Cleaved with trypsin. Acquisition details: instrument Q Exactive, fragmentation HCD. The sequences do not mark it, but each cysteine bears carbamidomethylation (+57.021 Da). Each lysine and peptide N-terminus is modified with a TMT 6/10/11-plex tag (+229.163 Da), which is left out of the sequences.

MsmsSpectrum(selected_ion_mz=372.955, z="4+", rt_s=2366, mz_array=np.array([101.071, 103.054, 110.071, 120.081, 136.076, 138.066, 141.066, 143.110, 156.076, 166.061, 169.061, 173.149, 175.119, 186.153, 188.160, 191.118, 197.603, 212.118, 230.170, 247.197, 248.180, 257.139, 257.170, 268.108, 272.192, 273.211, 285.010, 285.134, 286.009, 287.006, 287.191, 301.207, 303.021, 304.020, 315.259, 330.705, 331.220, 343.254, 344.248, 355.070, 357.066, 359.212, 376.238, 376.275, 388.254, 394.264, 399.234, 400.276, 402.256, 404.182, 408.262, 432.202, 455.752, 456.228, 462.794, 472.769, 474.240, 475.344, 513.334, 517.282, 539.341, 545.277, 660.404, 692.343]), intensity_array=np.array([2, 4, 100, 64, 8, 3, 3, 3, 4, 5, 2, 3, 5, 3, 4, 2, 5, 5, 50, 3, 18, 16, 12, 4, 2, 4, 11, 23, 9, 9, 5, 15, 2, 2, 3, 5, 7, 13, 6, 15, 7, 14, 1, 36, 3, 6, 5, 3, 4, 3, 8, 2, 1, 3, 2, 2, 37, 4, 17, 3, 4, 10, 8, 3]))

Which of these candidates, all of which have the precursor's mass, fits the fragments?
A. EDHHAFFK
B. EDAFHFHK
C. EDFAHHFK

(B)
Matched fragment ions of the b and y series: 3 for A, 11 for B and 7 for C.

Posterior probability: 99%
Annotation:
110.071 immonium H
120.081 immonium F
230.170 whole tag
474.240 b(2)
376.275 y(1)
285.134 FH internal
513.334 y(2)
257.139 FH-CO internal
359.212 b(1)
257.170 y(2)++
545.277 b(3)
660.404 y(3)
331.220 a(1)
399.234 y(4)++
330.705 y(3)++
692.343 b(4)
517.282 a(3)
456.228 b(2)-H2O
432.202 FHF internal
472.769 y(5)++